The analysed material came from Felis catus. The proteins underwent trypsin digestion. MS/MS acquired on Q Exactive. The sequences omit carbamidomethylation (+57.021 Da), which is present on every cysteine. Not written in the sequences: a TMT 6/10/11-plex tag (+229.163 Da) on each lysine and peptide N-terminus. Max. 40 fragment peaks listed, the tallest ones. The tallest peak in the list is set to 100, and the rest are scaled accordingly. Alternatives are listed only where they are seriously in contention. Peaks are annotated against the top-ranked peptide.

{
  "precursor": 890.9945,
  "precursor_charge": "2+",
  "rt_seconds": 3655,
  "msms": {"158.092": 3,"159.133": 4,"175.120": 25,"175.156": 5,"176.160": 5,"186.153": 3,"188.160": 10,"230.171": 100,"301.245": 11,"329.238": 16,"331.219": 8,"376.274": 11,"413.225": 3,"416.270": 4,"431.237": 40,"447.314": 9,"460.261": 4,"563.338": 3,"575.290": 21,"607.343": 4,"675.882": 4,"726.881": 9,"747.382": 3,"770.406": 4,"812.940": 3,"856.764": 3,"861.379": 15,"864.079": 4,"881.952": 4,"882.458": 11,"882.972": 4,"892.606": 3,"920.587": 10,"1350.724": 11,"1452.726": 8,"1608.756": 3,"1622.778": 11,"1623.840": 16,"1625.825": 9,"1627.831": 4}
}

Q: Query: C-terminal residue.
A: Arginine, written R.

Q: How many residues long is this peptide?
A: Length: 11 residues.

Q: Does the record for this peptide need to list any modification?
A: No, nothing to report.

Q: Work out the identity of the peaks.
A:
* 230.17 = tag ion
* 431.24 = y3
* 175.12 = y1
* 329.24 = b1
* 861.38 = y7
* 301.25 = a1
* 1350.72 = b8
* 920.59 = b4
* 726.88 = y10++
* 1452.73 = y10
* 416.27 = b2
* 675.88 = b8++
* 158.09 = y1-NH3
* 892.61 = a4
* 563.34 = b3
* 413.23 = y3-H2O

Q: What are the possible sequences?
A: VSFKPSMDQQR 0.99

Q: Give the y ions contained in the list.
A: y1, y3, y7 and y10.

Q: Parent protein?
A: Inter-alpha-trypsin inhibitor heavy chain H3 (ITIH3, A0ABI8ADJ3), residues 217 to 227.

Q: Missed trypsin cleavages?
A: None present.